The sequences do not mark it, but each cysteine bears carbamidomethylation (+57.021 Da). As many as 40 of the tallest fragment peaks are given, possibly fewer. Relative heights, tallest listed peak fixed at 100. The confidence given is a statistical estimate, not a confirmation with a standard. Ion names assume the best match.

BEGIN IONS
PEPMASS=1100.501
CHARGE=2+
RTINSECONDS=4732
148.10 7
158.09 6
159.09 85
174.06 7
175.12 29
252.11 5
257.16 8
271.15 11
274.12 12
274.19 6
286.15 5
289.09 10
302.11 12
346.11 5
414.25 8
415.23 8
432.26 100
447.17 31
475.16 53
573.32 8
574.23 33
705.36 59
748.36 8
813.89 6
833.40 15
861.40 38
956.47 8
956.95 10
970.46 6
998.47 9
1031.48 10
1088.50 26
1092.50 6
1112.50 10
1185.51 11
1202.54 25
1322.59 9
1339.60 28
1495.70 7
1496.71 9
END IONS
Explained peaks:
* 175.12 = y1
* 274.19 = y2
* 432.26 = y4
* 705.36 = y7
* 1031.48 = y10
* 1088.50 = y11
* 1202.54 = y12
* 1339.60 = y13
* 861.40 = b6
* 998.47 = b7
* 1112.50 = b8
* 158.09 = y1-NH3
* 257.16 = y2-NH3
* 414.25 = y4-H2O
* 415.23 = y4-NH3
* 1185.51 = y12-NH3
* 1322.59 = y13-NH3
* 833.40 = a6
* 970.46 = a7
* 252.11 = int HN
* 274.12 = int DW-CO
* 286.15 = int WV
* 302.11 = int DW
* 159.09 = imm. W
Putative peptide: MDWVMK[Butyryl]HNGPNDASDGTVR, probability 40%
Measured neutral mass: 2198.987 Da

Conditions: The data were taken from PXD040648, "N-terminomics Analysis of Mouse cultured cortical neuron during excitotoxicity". The origin of the sample is Mus musculus. RIPA lysates, acetone precipitation, reduction/alkylation, light/heavy formaldehyde dimethylation, 1:1 mixing, trypsin digestion, polyglycerol-aldehyde negative selection of N-terminal peptides (TAILS), SDB-RPS desalting, fractionation, LC-MS/MS on LTQ-Orbitrap. The digestion used trypsin. Acquisition details: instrument LTQ Orbitrap, fragmentation HCD.